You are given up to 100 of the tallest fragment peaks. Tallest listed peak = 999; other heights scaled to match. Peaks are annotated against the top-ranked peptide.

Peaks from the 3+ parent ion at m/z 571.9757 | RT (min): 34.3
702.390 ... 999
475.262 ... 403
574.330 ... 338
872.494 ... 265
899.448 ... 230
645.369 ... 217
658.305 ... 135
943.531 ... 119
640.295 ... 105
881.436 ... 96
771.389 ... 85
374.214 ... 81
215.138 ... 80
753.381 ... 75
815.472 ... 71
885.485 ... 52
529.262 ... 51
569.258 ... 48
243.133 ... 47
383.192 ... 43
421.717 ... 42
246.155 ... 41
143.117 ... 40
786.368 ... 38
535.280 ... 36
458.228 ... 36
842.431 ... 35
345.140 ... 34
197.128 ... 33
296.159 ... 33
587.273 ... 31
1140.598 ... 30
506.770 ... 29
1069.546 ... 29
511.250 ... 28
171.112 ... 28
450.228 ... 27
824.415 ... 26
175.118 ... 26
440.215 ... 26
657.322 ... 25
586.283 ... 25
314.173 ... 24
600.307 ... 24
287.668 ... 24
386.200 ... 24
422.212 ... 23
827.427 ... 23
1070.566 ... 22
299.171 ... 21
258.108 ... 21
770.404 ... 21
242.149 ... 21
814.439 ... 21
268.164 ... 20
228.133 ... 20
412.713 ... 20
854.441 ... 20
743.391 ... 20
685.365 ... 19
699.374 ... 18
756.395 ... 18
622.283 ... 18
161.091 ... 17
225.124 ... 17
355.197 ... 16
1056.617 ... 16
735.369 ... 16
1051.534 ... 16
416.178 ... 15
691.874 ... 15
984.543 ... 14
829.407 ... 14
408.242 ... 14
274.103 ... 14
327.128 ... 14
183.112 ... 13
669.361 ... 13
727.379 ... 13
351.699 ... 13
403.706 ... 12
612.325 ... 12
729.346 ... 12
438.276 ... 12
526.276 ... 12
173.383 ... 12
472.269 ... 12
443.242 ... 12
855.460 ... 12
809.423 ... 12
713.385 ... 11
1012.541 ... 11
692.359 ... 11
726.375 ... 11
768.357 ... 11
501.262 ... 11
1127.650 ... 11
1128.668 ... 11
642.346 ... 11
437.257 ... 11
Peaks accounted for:
- 143.117: internal-GL-CO
- 171.112: internal-GL
- 175.118: y_1
- 215.138: a_2
- 225.124: b_2-H2O
- 228.133: internal-GLG
- 242.149: internal-LAG
- 243.133: b_2
- 246.155: y_2
- 258.108: internal-GEA
- 274.103: internal-SGE
- 287.668: y_5++
- 296.159: b_3-H2O
- 299.171: internal-AGLG
- 314.173: b_3
- 345.140: internal-ASGE
- 351.699: y_7++
- 374.214: y_3
- 383.192: b_4-H2O
- 408.242: y_8++
- 440.215: b_5-H2O
- 458.228: b_5
- 472.269: y_10++
- 475.262: y_4
- 569.258: b_6-H2O
- 574.330: y_5
- 587.273: b_6
- 640.295: b_7-H2O
- 645.369: y_6
- 658.305: b_7
- 685.365: y_7-NH3
- 691.874: y_15-H2O++
- 692.359: y_15-NH3++
- 702.390: y_7
- 743.391: a_8
- 753.381: b_8-H2O
- 771.389: b_8
- 815.472: y_8
- 824.415: b_9-H2O
- 842.431: b_9
- 855.460: y_9-NH3
- 872.494: y_9
- 881.436: b_10-H2O
- 899.448: b_10
- 943.531: y_10
- 984.543: a_11
- 1012.541: b_11
- 1051.534: b_12-H2O
- 1056.617: y_11
- 1069.546: b_12
- 1127.650: y_12
- 1140.598: b_13
Peptide call: ELASGEALAGLGAVTQAR (0.99)
Elemental formula: C72H124N22O26; Precursor mass error: -0.3 ppm; Precursor neutral mass: 1712.905 Da

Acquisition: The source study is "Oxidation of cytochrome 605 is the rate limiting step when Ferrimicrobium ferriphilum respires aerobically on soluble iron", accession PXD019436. Sample source (organism): Ferrimicrobium acidiphilum DSM 19497. Digestion: trypsin. MS instrument: Orbitrap Fusion | fragmentation: HCD.